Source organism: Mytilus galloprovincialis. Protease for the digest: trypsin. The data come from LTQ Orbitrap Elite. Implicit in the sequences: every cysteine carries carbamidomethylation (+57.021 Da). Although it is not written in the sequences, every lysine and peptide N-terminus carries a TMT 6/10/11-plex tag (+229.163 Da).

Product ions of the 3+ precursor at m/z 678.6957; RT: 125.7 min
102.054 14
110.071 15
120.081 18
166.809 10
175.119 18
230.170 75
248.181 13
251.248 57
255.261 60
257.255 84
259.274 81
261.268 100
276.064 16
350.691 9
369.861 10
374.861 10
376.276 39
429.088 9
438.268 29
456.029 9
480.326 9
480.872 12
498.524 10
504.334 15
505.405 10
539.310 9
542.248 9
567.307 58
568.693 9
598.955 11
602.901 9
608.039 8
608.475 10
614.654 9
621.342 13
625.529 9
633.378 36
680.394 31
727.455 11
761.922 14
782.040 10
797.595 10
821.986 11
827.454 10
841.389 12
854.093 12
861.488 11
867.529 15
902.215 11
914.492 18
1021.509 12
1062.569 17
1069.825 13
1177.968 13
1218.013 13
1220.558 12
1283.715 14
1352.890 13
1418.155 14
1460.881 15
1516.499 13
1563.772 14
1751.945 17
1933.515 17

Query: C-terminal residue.
That is lysine (K).

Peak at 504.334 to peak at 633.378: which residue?
The step is 129.044; glutamate (E) has residue mass 129.043 and matches it.

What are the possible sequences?
AHELFSVCDIEQK
Probability correct: 99%

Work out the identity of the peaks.
whole tag 230.170
b3 567.307
y1 376.276
y3 633.378
b4 680.394
b2 438.268
imm F 120.081
b6 914.492
imm H 110.071
y2 504.334
imm E 102.054
y6 1021.509
y5 861.488
b5 827.454
a3 539.310

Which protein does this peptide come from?
Ras and EF-hand domain-containing protein (MGAL_10B015505, A0A8B6FI90), residues 29 to 41.

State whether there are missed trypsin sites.
The peptide contains none.

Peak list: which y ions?
y1, y2, y3, y5 and y6.

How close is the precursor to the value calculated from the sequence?
Using the theoretical m/z of 678.6959, one obtains an error of -0.2 ppm.